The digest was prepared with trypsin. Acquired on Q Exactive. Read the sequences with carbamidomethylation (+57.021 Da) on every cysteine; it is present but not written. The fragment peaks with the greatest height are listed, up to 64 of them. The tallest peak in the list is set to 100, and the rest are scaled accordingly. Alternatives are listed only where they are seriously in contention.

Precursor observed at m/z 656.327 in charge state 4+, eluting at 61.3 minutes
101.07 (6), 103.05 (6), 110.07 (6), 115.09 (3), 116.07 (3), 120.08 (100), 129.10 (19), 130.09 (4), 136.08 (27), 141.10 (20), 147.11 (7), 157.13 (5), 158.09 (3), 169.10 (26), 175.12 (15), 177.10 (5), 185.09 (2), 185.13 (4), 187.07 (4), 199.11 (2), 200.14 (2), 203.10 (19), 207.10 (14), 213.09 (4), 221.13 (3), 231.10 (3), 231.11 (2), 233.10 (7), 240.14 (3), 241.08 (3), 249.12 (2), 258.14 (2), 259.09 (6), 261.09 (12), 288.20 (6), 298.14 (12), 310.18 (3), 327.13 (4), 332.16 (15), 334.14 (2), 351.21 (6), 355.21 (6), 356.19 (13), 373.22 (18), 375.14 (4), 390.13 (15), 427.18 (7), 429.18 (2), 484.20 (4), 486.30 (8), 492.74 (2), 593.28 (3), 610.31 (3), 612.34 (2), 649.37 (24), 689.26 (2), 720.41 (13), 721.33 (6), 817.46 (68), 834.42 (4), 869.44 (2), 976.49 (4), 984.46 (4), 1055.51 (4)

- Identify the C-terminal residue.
  Lysine, symbol K.

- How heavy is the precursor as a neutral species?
  Computed: 2621.279 Da. Method: (m/z − 1.00728) × 4.

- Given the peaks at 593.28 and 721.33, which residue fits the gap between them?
  For a gap of 128.05, the match is glutamine (Q), with residue mass 128.06.

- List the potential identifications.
  KEGFMQIAAIFTETADQEKEHAK
Estimated probability: 99%
Competing matches: -

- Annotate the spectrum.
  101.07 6 imm. Q
103.05 6 ?
110.07 6 imm. H
115.09 3 ?
116.07 3 ?
120.08 100 imm. F
129.10 19 y(1)-H2O
130.09 4 y(1)-NH3
136.08 27 ?
141.10 20 ?
147.11 7 y(1)
157.13 5 ?
158.09 3 ?
169.10 26 ?
175.12 15 ?
177.10 5 ?
185.09 2 ?
185.13 4 ?
187.07 4 ?
199.11 2 ?
200.14 2 y(2)-H2O
203.10 19 ?
207.10 14 ?
213.09 4 ?
221.13 3 ?
231.10 3 ?
231.11 2 ?
233.10 7 ?
240.14 3 b(2)-H2O
241.08 3 ?
249.12 2 ?
258.14 2 b(2)
259.09 6 ?
261.09 12 ?
288.20 6 ?
298.14 12 b(3)-NH3
310.18 3 ?
327.13 4 ?
332.16 15 ?
334.14 2 EGF internal
351.21 6 ?
355.21 6 y(3)
356.19 13 ?
373.22 18 ?
375.14 4 ?
390.13 15 ?
427.18 7 ?
429.18 2 ?
484.20 4 ?
486.30 8 ?
492.74 2 y(8)^2+
593.28 3 b(5)
610.31 3 b(11)-NH3^2+
612.34 2 y(5)
649.37 24 ?
689.26 2 ?
720.41 13 ?
721.33 6 b(6)
817.46 68 ?
834.42 4 b(7)
869.44 2 y(7)
976.49 4 b(9)
984.46 4 y(8)
1055.51 4 y(9)

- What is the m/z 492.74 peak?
  The peak at m/z 492.74 is assigned to y(8)^2+, which represents the last 8 residues (DQEKEHAK), charge 2+.

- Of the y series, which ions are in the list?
  y1, y3, y5, y7, y8 and y9.

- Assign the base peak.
  Peak at m/z 120.08, assigned imm. F: the immonium ion of phenylalanine.